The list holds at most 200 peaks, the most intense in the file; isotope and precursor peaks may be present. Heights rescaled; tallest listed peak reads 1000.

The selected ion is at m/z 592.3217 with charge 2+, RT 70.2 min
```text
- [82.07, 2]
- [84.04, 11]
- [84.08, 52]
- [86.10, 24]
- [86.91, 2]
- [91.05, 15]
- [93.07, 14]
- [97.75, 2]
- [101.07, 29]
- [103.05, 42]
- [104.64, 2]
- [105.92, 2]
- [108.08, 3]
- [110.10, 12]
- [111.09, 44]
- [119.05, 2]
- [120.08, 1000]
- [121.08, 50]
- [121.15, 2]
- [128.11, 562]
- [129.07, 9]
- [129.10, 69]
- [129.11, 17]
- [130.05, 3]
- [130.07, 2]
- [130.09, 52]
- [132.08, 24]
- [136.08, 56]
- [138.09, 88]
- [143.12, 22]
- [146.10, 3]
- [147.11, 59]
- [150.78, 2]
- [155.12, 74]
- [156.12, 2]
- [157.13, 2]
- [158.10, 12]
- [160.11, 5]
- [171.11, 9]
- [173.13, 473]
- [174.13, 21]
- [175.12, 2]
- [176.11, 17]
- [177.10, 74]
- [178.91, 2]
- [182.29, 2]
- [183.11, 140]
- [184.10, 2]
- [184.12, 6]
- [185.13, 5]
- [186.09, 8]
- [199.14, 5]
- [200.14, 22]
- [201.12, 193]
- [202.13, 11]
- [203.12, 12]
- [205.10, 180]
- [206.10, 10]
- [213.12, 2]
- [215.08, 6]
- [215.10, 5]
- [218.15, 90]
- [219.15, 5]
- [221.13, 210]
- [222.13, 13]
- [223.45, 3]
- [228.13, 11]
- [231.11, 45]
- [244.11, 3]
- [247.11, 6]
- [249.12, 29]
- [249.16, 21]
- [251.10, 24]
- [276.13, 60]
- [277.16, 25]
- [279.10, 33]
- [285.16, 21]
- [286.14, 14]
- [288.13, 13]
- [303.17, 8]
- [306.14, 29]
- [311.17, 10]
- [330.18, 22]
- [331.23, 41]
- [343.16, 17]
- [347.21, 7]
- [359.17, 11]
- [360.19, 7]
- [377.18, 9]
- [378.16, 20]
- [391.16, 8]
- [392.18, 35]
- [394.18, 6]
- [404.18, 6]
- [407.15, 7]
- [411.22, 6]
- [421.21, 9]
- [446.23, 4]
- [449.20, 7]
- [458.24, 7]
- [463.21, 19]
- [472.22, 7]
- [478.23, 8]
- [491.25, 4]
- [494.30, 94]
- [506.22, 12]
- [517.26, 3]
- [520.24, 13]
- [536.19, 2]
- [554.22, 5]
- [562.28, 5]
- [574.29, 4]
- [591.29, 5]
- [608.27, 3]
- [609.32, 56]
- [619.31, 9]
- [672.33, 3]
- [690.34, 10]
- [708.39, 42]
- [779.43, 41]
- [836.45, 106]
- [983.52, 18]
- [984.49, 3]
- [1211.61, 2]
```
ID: VTFGAVDYLAK (0.99)
Theoretical neutral mass: 1182.6285 Da
Matched intensity: 75%
From protein: FeS assembly protein SufD (sufD, A0A0B6AN83)
Location: 229-239
Organism: Priestia megaterium
Order not shown by the fragments: V1-T2
What each peak is: 84.08 = imm(K-NH3) | 86.10 = imm(L/I) | 101.07 = internal GA-CO | 120.08 = imm(F) | 121.08 = imm(F) isotope | 129.07 = internal GA | 129.10 = y1-H2O | 130.09 = y1-NH3 | 136.08 = imm(Y) | 143.12 = internal AV-CO | 147.11 = y1 | 157.13 = internal LA-CO | 171.11 = internal AV | 173.13 = a2 | 174.13 = a2 isotope | 177.10 = internal FG-CO | 183.11 = b2-H2O | 184.12 = b2-H2O isotope | 185.13 = internal LA | 200.14 = y2-H2O | 201.12 = b2 | 202.13 = b2 isotope | 205.10 = internal FG | 206.10 = internal FG isotope | 215.10 = internal VD | 218.15 = y2 | 219.15 = y2 isotope | 221.13 = internal TF-CO | 222.13 = internal TF-CO isotope | 228.13 = internal GAV | 231.11 = internal TF-H2O | 249.12 = internal TF | 249.16 = internal YL-CO | 251.10 = internal DY-CO | 276.13 = internal FGA | 277.16 = internal YL | 279.10 = internal DY | 286.14 = internal AVD | 288.13 = internal TFG-H2O | 306.14 = internal TFG | 330.18 = b3-H2O | 331.23 = y3 | 343.16 = internal GAVD | 377.18 = internal TFGA | 378.16 = internal VDY | 392.18 = internal DYL | 449.20 = internal AVDY | 458.24 = b5-H2O | 491.25 = internal VDYL | 494.30 = y4 | 609.32 = y5 | 672.33 = b7-H2O | 690.34 = b7 | 708.39 = y6 | 779.43 = y7 | 836.45 = y8 | 983.52 = y9

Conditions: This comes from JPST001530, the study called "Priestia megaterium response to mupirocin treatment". Sample: Priestia megaterium NBRC 15308 = ATCC 14581. Sample details: strain: NBRC 15308 (ATCC 14581). Proteolysis was carried out with trypsin. Measured on Q Exactive.